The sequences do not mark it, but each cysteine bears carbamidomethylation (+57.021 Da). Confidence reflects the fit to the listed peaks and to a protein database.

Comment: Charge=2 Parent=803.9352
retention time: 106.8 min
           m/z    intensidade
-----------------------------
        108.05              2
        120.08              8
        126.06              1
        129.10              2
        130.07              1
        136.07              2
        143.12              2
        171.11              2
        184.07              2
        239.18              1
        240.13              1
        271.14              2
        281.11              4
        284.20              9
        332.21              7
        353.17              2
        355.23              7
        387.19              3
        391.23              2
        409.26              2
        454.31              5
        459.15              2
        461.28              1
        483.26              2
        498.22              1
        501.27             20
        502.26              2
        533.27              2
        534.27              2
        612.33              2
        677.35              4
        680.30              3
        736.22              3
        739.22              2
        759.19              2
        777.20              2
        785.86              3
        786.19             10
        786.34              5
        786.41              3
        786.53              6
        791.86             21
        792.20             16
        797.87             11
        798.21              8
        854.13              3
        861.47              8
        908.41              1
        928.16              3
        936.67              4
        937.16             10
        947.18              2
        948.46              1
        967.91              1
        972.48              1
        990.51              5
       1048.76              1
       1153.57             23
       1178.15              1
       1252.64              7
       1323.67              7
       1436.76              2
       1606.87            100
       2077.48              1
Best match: GILAVYEALSEEGKK 99%
Modifications: none; Molecular formula: C72H119N17O24; Monoisotopic mass: 1605.8614 Da; Matched intensity: 49%; Backbone bonds with an ion: 8 of 14; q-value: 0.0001; Measured neutral mass: 1605.856 Da; Order not shown by the fragments: G1-I2, A8-L9, S10-E11, E12-K15
Fragment matches: 1606.87 -> precursor | 1153.57 -> y10 | 284.20 -> b3 | 861.47 -> y8 | 1323.67 -> y12 | 1252.64 -> y11 | 355.23 -> b4 | 990.51 -> y9 | 454.31 -> b5 | 677.35 -> y6 | 143.12 -> a2 | 129.10 -> y1-H2O | 136.07 -> immonium Y | 171.11 -> b2 | 1436.76 -> y13 | 461.28 -> y4

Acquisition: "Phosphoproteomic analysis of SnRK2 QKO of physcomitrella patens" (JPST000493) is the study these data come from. The study looks for phosphoproteins that act downstream of SnRK2 protein kinases in abscisic acid (ABA) signalling in the moss Physcomitrella patens. Phosphoproteomes of a SnRK2 quadruple knockout mutant were measured by label-free LC-MS/MS, presumably alongside wild type. Recorded for this sample: organism: Physcomitrella patens. Proteins were digested with trypsin. Mass spectrometer: TripleTOF 5600.